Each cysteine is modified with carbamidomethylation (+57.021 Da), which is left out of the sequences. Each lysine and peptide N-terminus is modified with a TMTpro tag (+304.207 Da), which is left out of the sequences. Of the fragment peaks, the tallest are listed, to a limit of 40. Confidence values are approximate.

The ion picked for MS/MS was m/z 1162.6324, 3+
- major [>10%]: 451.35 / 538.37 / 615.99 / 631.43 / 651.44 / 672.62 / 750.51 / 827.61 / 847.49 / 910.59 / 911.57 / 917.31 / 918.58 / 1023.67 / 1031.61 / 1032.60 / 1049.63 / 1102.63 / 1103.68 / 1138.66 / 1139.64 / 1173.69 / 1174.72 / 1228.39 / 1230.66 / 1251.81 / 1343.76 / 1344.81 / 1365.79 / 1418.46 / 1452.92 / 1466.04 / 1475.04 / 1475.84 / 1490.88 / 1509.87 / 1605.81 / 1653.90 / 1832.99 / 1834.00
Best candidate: NLVSEAIAAGIFNDLGSGSNIDLCVISK (firm)
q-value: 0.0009
Neutral mass: 3484.875 Da
Fragment assignments: y1 = 451.35, y2 = 538.37, y3 = 651.44, y4 = 750.51, y5 = 910.59, y6 = 1023.67, y7 = 1138.66, y8 = 1251.81, y9 = 1365.79, y10 = 1452.92, y11 = 1509.87, y13 = 1653.90, y13^2 = 827.61, y21^2 = 1228.39, b3 = 631.43, b5 = 847.49, b6 = 918.58, b7 = 1031.61, b8 = 1102.63, b9 = 1173.69, b10 = 1230.66, b10^2 = 615.99, b11 = 1343.76, b11^2 = 672.62, b12 = 1490.88, b15 = 1832.99, b15^2 = 917.31, b25^2 = 1418.46, b26^2 = 1475.04, b26-H2O^2 = 1466.04, y5 isotope = 911.57, b7 isotope = 1032.60, b8 isotope = 1103.68, y7 isotope = 1139.64, b11 isotope = 1344.81, b15 isotope = 1834.00

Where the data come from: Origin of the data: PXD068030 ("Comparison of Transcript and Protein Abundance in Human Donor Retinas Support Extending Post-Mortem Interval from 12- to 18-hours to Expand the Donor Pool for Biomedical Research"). The sample is from Homo sapiens. Sample details: material: retina (macular punch inferior to fovea); mixed in multiplex: post-mortem interval 12 h and 18 h, 7 donors; fraction: high pH fraction 33% acetonitrile. Protein cleavage by trypsin. Fragmentation: CID; instrument: Orbitrap Eclipse. Fragments were measured at unit resolution, so match them within 0.5 m/z.